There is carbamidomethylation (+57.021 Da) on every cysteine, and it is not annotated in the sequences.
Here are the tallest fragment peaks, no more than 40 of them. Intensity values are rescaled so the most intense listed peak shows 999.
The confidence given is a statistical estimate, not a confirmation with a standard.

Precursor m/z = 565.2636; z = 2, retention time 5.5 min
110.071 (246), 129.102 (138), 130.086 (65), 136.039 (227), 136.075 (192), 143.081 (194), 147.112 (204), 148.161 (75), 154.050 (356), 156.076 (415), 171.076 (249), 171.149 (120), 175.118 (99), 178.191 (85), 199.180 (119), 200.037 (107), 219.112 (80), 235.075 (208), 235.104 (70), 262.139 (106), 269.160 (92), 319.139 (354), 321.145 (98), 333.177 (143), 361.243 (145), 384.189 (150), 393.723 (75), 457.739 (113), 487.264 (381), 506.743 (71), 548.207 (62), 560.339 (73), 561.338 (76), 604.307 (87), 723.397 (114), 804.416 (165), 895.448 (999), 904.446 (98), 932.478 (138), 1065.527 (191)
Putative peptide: SM(+15.99)GDYAQTLK
Certainty: 0.99
Calculated monoisotopic mass: 1128.5121 Da
Error: +0.5 ppm
Matched intensity: 34%
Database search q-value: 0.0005
Neutral mass: 1128.513 Da
Order not shown by the fragments: S1-M2, G3-D4, A6-Q7, T8-L9
Annotated peaks: y1-H2O (129.102); y1-NH3 (130.086); imm Y (136.075); y1 (147.112); b2-CH4SO (171.076); b2 (235.075); y3 (361.243); y5 (560.339); y6 (723.397); y8 (895.448)

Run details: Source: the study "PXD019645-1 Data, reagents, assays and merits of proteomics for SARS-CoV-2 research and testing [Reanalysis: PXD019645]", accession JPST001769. Digest: trypsin. Run on Orbitrap Fusion Lumos.